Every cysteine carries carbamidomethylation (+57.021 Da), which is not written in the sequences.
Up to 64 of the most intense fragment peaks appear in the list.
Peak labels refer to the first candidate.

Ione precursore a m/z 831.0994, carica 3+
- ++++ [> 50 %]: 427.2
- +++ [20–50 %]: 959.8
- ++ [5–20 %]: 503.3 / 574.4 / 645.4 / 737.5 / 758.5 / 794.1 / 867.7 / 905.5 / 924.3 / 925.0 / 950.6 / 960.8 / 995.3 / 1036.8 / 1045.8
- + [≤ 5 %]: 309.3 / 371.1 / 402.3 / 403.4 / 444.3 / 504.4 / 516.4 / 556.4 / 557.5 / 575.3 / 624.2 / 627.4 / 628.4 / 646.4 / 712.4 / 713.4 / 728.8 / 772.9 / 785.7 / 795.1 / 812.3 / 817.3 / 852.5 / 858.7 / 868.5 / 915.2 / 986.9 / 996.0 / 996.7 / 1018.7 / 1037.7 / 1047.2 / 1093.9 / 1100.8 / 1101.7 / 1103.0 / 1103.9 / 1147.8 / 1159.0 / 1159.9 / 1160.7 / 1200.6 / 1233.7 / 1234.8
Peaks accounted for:
402.3: y3
503.3: y4
574.4: y5
645.4: y6
758.5: y7
905.5: y8
1018.7: y9
996.0: y17++
737.5: b13++
794.1: b14++
867.7: b15++
924.3: b16++
959.8: b17++
995.3: b18++
1045.8: b19++
1159.0: b21++
556.4: y5-H2O
627.4: y6-H2O
852.5: b8-H2O
427.2: b8-H2O++
403.4: y3 isotope
504.4: y4 isotope
557.5: y5-H2O isotope
575.3: y5 isotope
646.4: y6 isotope
Hits:
  N[Deamidated]GTLNIKQDDPFELFIAATNIR [0.85]
  NGTLN[Deamidated]IKQDDPFELFIAATNIR [0.10]
Same sequence; the site is what is uncertain.
Elemental formula: C111H175N29O36
Monoisotopic mass: 2490.2755 Da
Precursor mass error: +0.4 ppm
Intensity explained: 73%
Bonds covered: 9 of 21
From protein: RNA cytidine acetyltransferase (NAT10, Q9H0A0)
Position in protein: 82-103
Measured neutral mass: 2490.276 Da

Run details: Species listed for the study: Homo sapiens and Mus musculus. Sample conditions: method: CID, ion trap MS/MS peak list (MaxQuant). Proteins were cut into peptides with trypsin. Expect fragment mass errors of up to 0.5 m/z.